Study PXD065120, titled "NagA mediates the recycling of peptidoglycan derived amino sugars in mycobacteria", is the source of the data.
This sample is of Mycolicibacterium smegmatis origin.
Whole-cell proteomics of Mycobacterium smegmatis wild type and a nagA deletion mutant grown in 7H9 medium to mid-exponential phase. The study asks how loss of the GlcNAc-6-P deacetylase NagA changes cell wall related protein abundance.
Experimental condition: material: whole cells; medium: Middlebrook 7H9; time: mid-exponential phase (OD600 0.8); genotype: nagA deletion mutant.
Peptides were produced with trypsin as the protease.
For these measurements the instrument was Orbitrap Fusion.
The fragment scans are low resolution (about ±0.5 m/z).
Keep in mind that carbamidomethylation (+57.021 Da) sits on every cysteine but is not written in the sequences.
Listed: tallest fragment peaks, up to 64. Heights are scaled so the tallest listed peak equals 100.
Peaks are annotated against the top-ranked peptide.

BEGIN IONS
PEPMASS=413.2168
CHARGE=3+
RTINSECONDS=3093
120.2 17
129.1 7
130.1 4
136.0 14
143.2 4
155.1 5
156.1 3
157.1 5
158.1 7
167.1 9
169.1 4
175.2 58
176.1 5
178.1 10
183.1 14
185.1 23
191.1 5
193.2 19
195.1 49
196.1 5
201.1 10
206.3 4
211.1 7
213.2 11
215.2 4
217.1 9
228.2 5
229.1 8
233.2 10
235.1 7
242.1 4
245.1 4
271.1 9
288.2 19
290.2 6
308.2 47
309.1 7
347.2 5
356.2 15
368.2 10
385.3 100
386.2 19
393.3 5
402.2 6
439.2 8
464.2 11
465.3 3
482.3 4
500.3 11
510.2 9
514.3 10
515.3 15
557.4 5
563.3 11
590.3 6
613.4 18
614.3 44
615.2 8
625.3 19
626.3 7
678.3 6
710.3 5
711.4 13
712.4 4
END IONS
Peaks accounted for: 175.2 y1, 288.2 y2, 385.3 y3, 193.2 y3^2, 500.3 y4, 613.4 y5, 195.1 b2, 308.2 b3, 439.2 b4, 510.2 b5, 625.3 b6, 157.1 y1-H2O, 158.1 y1-NH3, 271.1 y2-NH3, 368.2 y3-NH3, 711.4 y6-NH3, 290.2 b3-H2O, 167.1 a2, 386.2 y3 13C, 626.3 b6 13C, 712.4 y6-NH3 13C
Putative peptide: GHLMADIDPLR
Confidence: 99%
Mods: none | Chemical formula: C53H88N16O16S | Calculated monoisotopic mass: 1236.6285 Da | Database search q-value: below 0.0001 | Protein match: Multifunctional 2-oxoglutarate metabolism enzyme (kgd, A0R2B1) | Species: Mycolicibacterium smegmatis | Measured neutral mass: 1236.629 Da